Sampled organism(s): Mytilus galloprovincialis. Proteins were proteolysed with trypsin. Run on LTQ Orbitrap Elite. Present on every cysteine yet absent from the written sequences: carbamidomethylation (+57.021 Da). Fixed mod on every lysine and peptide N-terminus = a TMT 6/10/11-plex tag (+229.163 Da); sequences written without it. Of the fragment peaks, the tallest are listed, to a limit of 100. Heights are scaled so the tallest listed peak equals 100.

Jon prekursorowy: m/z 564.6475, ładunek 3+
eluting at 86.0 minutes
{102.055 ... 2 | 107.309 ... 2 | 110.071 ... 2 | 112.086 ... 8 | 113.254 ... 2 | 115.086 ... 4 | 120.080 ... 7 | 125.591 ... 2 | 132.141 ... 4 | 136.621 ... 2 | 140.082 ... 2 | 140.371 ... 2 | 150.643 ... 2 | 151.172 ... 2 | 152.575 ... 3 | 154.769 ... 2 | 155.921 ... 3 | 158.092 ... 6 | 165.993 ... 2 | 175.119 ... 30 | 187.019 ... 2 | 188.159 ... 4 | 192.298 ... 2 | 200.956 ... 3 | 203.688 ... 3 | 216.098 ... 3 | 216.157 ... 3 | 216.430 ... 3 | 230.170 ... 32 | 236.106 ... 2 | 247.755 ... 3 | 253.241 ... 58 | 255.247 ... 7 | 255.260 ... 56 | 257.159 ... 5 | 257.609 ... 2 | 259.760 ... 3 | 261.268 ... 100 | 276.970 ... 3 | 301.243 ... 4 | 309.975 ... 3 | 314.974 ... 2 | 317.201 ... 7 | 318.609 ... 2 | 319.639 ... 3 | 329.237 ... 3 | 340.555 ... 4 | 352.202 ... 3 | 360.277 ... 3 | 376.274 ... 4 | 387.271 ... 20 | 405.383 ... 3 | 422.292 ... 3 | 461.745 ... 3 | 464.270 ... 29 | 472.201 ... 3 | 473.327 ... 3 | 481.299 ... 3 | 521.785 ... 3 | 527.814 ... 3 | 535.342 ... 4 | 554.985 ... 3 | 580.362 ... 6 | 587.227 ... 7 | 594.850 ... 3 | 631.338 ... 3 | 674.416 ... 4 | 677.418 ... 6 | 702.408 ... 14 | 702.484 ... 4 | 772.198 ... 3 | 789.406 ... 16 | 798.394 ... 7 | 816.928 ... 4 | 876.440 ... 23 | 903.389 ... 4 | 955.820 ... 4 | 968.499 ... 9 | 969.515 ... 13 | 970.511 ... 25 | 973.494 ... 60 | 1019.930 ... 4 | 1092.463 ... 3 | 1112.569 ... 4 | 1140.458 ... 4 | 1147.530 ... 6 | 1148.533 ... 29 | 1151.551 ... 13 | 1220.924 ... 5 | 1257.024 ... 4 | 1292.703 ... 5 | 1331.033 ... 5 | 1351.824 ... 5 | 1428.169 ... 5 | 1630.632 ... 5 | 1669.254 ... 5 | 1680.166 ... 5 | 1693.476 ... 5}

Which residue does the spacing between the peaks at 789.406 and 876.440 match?
Observed difference: 87.034. Matching residue: serine (S). Residue mass: 87.032.

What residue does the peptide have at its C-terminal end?
Arginine, written R.

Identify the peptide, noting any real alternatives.
SFVRPSGTEDIVR (confident, 99%)

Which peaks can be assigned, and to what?
973.49: y9, 230.17: whole tag, 175.12: y1, 464.27: b2, 876.44: y8, 387.27: y3, 789.41: y7, 702.41: b4-17, 112.09: imm(R-17), 317.20: b1, 120.08: imm(F), 587.23: PSGTED internal, 158.09: y1-17, 257.16: y2-17, 1112.57: y10-17, 535.34: a3, 631.34: y5, 472.20: PSGTE internal, 102.06: imm(E)